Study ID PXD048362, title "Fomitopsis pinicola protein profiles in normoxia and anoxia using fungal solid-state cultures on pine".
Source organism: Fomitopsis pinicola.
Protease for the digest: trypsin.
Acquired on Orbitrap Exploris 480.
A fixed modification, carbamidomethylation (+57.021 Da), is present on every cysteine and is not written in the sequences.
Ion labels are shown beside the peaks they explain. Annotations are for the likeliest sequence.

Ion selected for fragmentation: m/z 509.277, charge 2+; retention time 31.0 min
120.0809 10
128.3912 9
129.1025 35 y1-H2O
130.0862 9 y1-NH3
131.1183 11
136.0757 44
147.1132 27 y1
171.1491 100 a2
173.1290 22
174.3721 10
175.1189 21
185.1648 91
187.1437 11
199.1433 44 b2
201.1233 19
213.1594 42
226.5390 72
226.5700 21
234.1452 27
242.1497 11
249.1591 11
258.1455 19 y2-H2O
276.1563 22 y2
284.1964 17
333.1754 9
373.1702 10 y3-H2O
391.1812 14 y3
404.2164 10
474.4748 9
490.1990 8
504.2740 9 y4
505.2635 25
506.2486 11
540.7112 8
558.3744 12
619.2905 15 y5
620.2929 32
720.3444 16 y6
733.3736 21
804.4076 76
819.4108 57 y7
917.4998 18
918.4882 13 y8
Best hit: VVVTDLDEK
Est. probability: 99%
Also possible: none found
Formula: C44H76N10O17; Theoretical neutral mass: 1016.5390 Da; Matched intensity: 36%; Bonds covered: 8 of 8; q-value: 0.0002
Probably co-isolated: VLAIDTGAEK (2+), giving 213.1594 (b2); 284.1964 (b3); 404.2164 (y4); 505.2635 (y5); 620.2929 (y6); 733.3736 (y7); 804.4076 (y8); 917.4998 (y9)